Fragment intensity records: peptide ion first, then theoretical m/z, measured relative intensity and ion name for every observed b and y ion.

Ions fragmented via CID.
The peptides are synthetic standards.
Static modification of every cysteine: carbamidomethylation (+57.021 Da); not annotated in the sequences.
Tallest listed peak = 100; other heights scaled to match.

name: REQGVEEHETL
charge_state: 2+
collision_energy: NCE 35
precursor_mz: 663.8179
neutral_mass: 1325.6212
mz_array: [233.150, 286.151, 350.175, 362.192, 379.172, 414.210, 414.696, 471.231, 483.225, 499.251, 521.246, 547.747, 570.299, 585.767, 598.271, 628.294, 699.342, 757.336, 828.385, 913.426, 965.444, 1041.485, 1094.486]
intensity_array: [2, 1, 1, 1, 1, 1, 1, 1, 31, 5, 1, 100, 7, 1, 52, 7, 13, 4, 20, 1, 11, 1, 1]
label: ["y2", "b2", "b6^2", "y3", "y6^2", "b3", "b7^2", "b4", "b8^2", "y4", "y9^2", "b9^2", "b5", "y10^2", "b10^2", "y5", "b6", "y6", "b7", "y8", "b8", "y9", "b9"]

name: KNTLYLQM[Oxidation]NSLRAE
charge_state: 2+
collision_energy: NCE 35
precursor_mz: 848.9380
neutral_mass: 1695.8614
mz_array: [243.145, 344.193, 375.199, 418.700, 431.245, 457.277, 488.283, 539.271, 575.315, 605.300, 620.340, 677.345, 689.358, 727.869, 733.424, 739.893, 775.411, 784.891, 836.393, 861.483, 964.452, 1008.518, 1077.536, 1122.561, 1209.593, 1240.599, 1322.677, 1353.683, 1454.731, 1478.778, 1549.816, 1568.774]
intensity_array: [3, 3, 21, 1, 1, 10, 13, 2, 28, 4, 20, 3, 35, 1, 34, 85, 60, 15, 15, 12, 73, 7, 100, 8, 6, 95, 11, 21, 29, 1, 1, 25]
label: ["b2", "b3", "y3", "y7^2", "b7^2", "b4", "y4", "y9^2", "y5", "b10^2", "b5", "y11^2", "y6", "y12^2", "b6", "b12^2", "b13^2", "y13^2", "y7", "b7", "y8", "b8", "y9", "b9", "b10", "y10", "b11", "y11", "y12", "b12", "b13", "y13"]

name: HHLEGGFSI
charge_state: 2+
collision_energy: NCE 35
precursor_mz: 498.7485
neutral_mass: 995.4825
mz_array: [219.134, 259.130, 275.125, 316.151, 366.202, 388.209, 389.685, 423.224, 430.219, 433.201, 480.245, 517.252, 574.273, 609.288, 631.295, 722.372, 778.363, 859.431, 865.395]
intensity_array: [27, 1, 5, 1, 3, 4, 19, 1, 1, 100, 25, 11, 2, 4, 9, 3, 50, 1, 16]
label: ["y2", "b4^2", "b2", "b6^2", "y3", "b3", "b7^2", "y4", "y8^2", "b8^2", "y5", "b4", "b5", "y6", "b6", "y7", "b7", "y8", "b8"]

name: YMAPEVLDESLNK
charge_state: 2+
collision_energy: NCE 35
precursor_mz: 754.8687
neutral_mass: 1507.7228
mz_array: [261.156, 295.111, 353.174, 366.148, 374.240, 459.251, 461.272, 463.201, 572.298, 590.314, 592.244, 607.817, 673.337, 691.312, 705.341, 804.396, 818.425, 917.494, 919.423, 1046.536, 1048.466, 1135.498, 1143.589, 1214.626, 1248.582, 1345.667, 1362.625]
intensity_array: [2, 18, 2, 22, 2, 1, 7, 1, 39, 11, 6, 70, 8, 12, 23, 10, 17, 13, 9, 4, 14, 3, 100, 47, 7, 1, 7]
label: ["y2", "b2", "y6^2", "b3", "y3", "y8^2", "y4", "b4", "y10^2", "y5", "b5", "y11^2", "y12^2", "b6", "y6", "b7", "y7", "y8", "b8", "y9", "b9", "b10", "y10", "y11", "b11", "y12", "b12"]

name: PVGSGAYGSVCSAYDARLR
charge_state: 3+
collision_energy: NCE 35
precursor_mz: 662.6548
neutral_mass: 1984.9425
mz_array: [197.128, 254.150, 258.174, 288.203, 341.182, 397.219, 398.203, 444.304, 469.241, 476.254, 515.341, 556.269, 605.803, 630.368, 632.304, 649.320, 677.830, 689.325, 759.362, 776.357, 793.432, 794.880, 823.391, 849.881, 864.469, 866.907, 875.426, 895.418, 944.952, 951.501, 1035.456, 1111.531, 1122.488, 1193.526, 1297.632, 1356.589, 1471.616]
intensity_array: [1, 1, 1, 1, 1, 1, 1, 1, 1, 1, 3, 1, 1, 2, 1, 1, 4, 1, 10, 1, 1, 5, 13, 1, 1, 8, 1, 100, 12, 1, 1, 1, 1, 1, 1, 1, 1]
label: ["b2", "b3", "y4^2", "y2", "b4", "y6^2", "b5", "y3", "b6", "y8^2", "y4", "y9^2", "y10^2", "y5", "b7", "y11^2", "y12^2", "b8", "y13^2", "b9", "y6", "y14^2", "y15^2", "b17^2", "y7", "y16^2", "b10", "y17^2", "y18^2", "y8", "b11", "y9", "b12", "b13", "y11", "b14", "b15"]

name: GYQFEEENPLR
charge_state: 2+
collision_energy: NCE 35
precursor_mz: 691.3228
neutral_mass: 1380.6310
mz_array: [221.092, 288.203, 314.674, 349.151, 379.196, 385.256, 443.717, 496.219, 499.299, 517.251, 581.280, 625.262, 628.341, 754.304, 757.384, 883.347, 886.427, 997.390, 1033.495, 1094.443, 1161.553, 1207.527]
intensity_array: [5, 4, 1, 28, 1, 96, 1, 23, 73, 1, 69, 32, 46, 26, 67, 45, 60, 60, 100, 4, 7, 19]
label: ["b2", "y2", "y5^2", "b3", "y6^2", "y3", "y7^2", "b4", "y4", "y8^2", "y9^2", "b5", "y5", "b6", "y6", "b7", "y7", "b8", "y8", "b9", "y9", "b10"]